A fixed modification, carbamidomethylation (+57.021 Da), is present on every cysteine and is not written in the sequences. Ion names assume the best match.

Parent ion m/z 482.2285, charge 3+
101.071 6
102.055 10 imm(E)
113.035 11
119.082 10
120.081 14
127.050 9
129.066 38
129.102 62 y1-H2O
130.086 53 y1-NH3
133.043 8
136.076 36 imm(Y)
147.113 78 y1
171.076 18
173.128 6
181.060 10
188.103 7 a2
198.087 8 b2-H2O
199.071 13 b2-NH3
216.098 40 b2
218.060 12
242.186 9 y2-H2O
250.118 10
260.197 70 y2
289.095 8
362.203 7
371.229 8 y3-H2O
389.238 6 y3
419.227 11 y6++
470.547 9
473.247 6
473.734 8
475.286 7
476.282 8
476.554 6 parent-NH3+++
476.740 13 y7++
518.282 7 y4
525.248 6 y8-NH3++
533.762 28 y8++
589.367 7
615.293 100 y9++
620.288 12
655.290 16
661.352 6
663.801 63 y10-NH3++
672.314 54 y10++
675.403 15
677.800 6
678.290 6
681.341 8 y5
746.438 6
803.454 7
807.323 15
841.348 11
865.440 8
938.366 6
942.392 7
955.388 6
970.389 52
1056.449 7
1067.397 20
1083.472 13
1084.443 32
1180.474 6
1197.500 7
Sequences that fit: {"TNYNDRYEEIK": 0.99}
Molecular formula: C62H93N17O23 | Precursor mass error: +0.4 ppm | Explained intensity: 59% | Bond coverage: 10 of 10 | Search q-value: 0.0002 | Measured neutral mass: 1443.664 Da

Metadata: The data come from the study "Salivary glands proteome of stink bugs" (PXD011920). Recorded for this sample: material: salivary glands (mature females); extract: soluble protein, trypsin digest. The digesting enzyme was trypsin. Acquisition instrument: Q Exactive Plus.